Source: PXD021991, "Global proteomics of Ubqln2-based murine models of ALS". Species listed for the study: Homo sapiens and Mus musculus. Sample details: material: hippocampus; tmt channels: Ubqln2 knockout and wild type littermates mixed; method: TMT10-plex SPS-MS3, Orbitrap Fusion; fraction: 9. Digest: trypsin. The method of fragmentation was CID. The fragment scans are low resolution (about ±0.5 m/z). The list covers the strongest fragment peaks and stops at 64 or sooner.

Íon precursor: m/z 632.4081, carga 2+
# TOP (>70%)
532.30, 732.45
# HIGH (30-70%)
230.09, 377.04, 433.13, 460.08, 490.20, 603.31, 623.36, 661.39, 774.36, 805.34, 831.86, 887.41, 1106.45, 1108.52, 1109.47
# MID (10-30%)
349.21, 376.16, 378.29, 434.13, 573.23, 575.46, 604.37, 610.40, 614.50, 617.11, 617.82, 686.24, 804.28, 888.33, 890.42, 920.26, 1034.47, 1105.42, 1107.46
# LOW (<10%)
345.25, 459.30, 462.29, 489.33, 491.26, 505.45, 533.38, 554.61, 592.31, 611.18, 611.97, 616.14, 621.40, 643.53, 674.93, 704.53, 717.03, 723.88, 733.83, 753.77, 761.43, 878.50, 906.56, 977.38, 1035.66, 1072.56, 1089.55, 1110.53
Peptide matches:
1) [TMT6plex]-FLLEVGK[TMT6plex] (very strong)
Modified residues: a TMT 6/10/11-plex tag on the N-terminus and a TMT 6/10/11-plex tag on K7
Mass error: +1.0 ppm
Explained intensity: 51%
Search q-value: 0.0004
Neutral mass: 1262.802 Da
Peak annotations:
y1 376.16
y2 433.13
y3 532.30
y4 661.39
y5 774.36
y6 887.41
b1 377.04
b2 490.20
b3 603.31
b4 732.45
a1 349.21
a2 462.29
a3 575.46
precursor-H2O++ 623.36
y2 isotope 434.13
b2 isotope 491.26
y3 isotope 533.38
b3 isotope 604.37